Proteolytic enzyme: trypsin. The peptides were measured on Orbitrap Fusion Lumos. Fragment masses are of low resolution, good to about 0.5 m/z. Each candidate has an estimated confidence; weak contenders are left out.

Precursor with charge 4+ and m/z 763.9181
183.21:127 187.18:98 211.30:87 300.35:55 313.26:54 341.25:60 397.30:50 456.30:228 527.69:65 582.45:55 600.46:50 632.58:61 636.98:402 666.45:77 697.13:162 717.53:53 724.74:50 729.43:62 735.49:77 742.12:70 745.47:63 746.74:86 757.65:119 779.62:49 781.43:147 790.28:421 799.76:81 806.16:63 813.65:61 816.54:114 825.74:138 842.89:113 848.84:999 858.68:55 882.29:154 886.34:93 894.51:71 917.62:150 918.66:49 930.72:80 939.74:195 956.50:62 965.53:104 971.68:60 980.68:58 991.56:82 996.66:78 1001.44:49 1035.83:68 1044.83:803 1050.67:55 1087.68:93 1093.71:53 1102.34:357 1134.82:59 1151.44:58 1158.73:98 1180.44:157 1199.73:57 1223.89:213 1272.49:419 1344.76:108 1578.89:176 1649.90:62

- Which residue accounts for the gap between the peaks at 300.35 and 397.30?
  Gap 96.95: proline (P), residue mass 97.05.

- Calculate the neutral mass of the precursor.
  In daltons, 3051.643, from (m/z − 1.00728) × 4.

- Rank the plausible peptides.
  SVIPLPSGVDPIDIAPHADAGITAYHAVKK (confidence 0.99)

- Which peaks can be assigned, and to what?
  187.18 [b2], 300.35 [b3], 397.30 [b4], 582.45 [y5], 666.45 [a7], 697.13 [y20^3], 745.47 [y6], 790.28 [y15^2], 816.54 [y7], 825.74 [y16^2], 848.84 [y25^3], 882.29 [y17^2], 886.34 [y26^3], 917.62 [y8], 918.66 [y8 M+1], 930.72 [y18-H2O^2], 939.74 [y18^2], 965.53 [b10], 1044.83 [y20^2], 1087.68 [y10], 1102.34 [y21^2], 1158.73 [y11], 1180.44 [y23^2], 1223.89 [y24^2], 1272.49 [y25^2], 1344.76 [y13], 1578.89 [y15], 1649.90 [y16]

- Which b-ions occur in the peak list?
  b2, b3, b4 and b10.

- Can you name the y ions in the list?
  y5, y6, y7, y8, y10, y11, y13, y15, y16, y17, y18, y20, y21, y23, y24, y25 and y26.

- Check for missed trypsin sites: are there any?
  Yes; the enzyme missed 1, after K29.